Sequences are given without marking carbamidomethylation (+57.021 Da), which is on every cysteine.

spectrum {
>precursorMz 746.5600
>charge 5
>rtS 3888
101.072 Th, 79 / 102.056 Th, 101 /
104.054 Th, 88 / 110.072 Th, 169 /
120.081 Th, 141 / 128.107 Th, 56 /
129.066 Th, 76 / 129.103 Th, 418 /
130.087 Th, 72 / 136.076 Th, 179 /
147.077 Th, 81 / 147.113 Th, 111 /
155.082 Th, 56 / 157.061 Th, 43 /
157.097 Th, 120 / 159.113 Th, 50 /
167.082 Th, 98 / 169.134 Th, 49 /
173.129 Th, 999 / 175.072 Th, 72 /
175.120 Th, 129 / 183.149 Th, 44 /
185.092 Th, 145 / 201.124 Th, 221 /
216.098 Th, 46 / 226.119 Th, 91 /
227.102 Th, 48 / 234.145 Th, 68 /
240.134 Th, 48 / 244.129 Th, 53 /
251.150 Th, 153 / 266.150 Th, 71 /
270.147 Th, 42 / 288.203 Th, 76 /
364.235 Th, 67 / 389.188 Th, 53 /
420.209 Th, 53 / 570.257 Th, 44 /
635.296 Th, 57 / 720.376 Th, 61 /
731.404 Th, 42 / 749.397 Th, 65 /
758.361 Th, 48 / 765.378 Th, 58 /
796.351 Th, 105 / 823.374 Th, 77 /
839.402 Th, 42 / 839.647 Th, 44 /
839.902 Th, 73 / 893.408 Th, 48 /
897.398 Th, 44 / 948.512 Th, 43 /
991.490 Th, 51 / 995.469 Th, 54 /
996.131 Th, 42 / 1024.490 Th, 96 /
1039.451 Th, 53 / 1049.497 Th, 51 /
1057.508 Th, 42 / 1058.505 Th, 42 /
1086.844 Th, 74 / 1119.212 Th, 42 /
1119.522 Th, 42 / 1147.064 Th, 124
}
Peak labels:
y(1) +K: 147.113
y(2) +S: 234.145
y(4) +GE: 420.209
y(6) +SQ: 635.296
y(8) +ST: 823.374
y(10) +TD: 1039.451
y(18)^2: 991.490
y(21)^2 +PVD: 1147.064
y(27)^3: 995.469
y(28)^3 +S: 1024.490
y(29)^3 +V: 1057.508
b(2) +SI: 201.124
y(1)-18: 129.103
y(1)-17: 130.087
b(3)-18: 270.147
b(15)-18^2: 758.361
a(2): 173.129
immonium Q: 101.072
immonium E: 102.056
immonium M: 104.054
Match: SISSPSVSSETMDKPVDLSTRKEIDTDSTSQGESK (confidence 90%)
Mods: none | Calculated mass: 3727.7582 Da | Bonds covered: 12 of 34 | From protein: E3 SUMO-protein ligase RanBP2 (RANBP2, P49792)

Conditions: The sample was sourced from Homo sapiens. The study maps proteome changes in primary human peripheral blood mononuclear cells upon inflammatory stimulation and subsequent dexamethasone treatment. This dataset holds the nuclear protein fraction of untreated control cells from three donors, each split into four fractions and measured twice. Conditions of this sample: material: peripheral blood mononuclear cells; treatment: untreated control; extract: nuclear proteins; method: Q Exactive LC-MS/MS. Proteins were cut into peptides with trypsin. Fragment ions were generated by HCD.